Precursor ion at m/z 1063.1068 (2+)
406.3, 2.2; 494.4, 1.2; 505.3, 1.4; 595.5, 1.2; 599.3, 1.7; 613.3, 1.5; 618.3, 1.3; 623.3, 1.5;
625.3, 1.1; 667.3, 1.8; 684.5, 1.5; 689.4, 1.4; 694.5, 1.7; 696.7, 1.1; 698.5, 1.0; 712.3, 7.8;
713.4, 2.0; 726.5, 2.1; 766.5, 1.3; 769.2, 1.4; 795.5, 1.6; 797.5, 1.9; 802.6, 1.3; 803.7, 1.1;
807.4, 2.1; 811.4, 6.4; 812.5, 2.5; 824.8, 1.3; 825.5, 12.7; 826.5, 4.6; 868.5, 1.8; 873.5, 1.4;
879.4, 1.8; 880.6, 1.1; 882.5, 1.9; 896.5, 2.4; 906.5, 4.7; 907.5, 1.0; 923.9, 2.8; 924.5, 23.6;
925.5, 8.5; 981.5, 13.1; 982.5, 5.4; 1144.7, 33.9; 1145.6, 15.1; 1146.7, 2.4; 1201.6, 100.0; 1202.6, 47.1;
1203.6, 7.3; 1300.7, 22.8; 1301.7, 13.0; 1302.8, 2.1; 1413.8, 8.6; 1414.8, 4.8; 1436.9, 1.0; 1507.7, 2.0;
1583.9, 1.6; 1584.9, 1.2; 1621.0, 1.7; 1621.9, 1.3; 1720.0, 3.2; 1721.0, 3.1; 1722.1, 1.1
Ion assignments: 406.3 (y4); 505.3 (y5); 689.4 (y7); 873.5 (y9); 1144.7 (y12); 1201.6 (y13); 1300.7 (y14); 1413.8 (y15); 712.3 (b7); 825.5 (b8); 924.5 (b9); 981.5 (b10); 1507.7 (b16); 1621.0 (b17); 1720.0 (b18); 807.4 (b8-H2O); 906.5 (b9-H2O); 896.5 (a9); 713.4 (b7 M+1); 826.5 (b8 M+1); 907.5 (b9-H2O M+1); 925.5 (b9 M+1); 982.5 (b10 M+1); 1145.6 (y12 M+1); 1202.6 (y13 M+1); 1301.7 (y14 M+1); 1414.8 (y15 M+1); 1621.9 (b17 M+1); 1721.0 (b18 M+1)
Possible identities:
1. LVAEEGLLVGPSSALALVGAMK (0.99)
Modifications: none
Chemical formula: C95H165N23O29S
Monoisotopic mass: 2124.1864 Da
Matched intensity: 85%
Source protein: Cystathionine beta-synthase (B9G79_00680, A0A1Z3N3X8)
Organism: Bdellovibrio bacteriovorus
Neutral mass: 2124.199 Da
Order not fixed by the main ion series: L1-L7, P11-S13, A14-L15, G19-K22

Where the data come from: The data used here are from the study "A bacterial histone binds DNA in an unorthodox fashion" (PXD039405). Experimental condition: organism: Bdellovibrio bacteriovorus; material: cells; extract: sucrose gradient top fraction (soluble cytosolic proteins); method: LTQ Orbitrap Velos, CID, 120 min stepped gradient. The proteins had been digested by trypsin. Fragmented by CID. The fragment scans are low resolution (about ±0.5 m/z).